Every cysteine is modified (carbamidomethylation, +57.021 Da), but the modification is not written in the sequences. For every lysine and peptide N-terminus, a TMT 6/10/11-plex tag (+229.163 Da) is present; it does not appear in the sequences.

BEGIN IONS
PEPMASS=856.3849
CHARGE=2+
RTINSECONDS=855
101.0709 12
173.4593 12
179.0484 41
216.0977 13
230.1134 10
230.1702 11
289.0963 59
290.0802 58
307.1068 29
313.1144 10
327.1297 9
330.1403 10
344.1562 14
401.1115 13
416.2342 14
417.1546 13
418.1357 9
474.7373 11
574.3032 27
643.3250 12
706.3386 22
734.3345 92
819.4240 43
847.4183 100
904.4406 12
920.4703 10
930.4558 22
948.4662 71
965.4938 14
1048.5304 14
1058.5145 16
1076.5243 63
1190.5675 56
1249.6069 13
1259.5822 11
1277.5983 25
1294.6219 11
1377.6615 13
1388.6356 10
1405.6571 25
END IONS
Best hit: GEGTCITQNSQQC
Confidence: 0.99
Mass error: +2.8 ppm
From protein: Acrosomal protein SP-10 (ACRV1, P26436)
Species: Homo sapiens
Peptide ends: one end was not made by the enzyme
Annotation: y(1) 179.0484, y(2) 307.1068, b(2) 416.2342, b(4) 574.3032, b(5) 734.3345, b(6) 847.4183, b(7) 948.4662, b(8) 1076.5243, b(9) 1190.5675, b(10) 1277.5983, b(11) 1405.6571, y(2)-18 289.0963, y(2)-17 290.0802, y(3)-18 417.1546, y(3)-17 418.1357, b(7)-18 930.4558, b(8)-18 1058.5145, b(10)-18 1259.5822, b(11)-17 1388.6356, a(5) 706.3386, a(6) 819.4240, a(7) 920.4703, a(8) 1048.5304, a(10) 1249.6069, a(11) 1377.6615, int(SQ) 216.0977, int(TQ) 230.1134, int(QNS) 330.1403, int(TQN) 344.1562, Imm-Q 101.0709, tag ion 230.1702

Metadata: The origin of the sample is Homo sapiens. The sample: material: sperm from semen; clinical group: normal. Digested with trypsin. The instrument was Orbitrap Fusion, and the fragmentation method was HCD.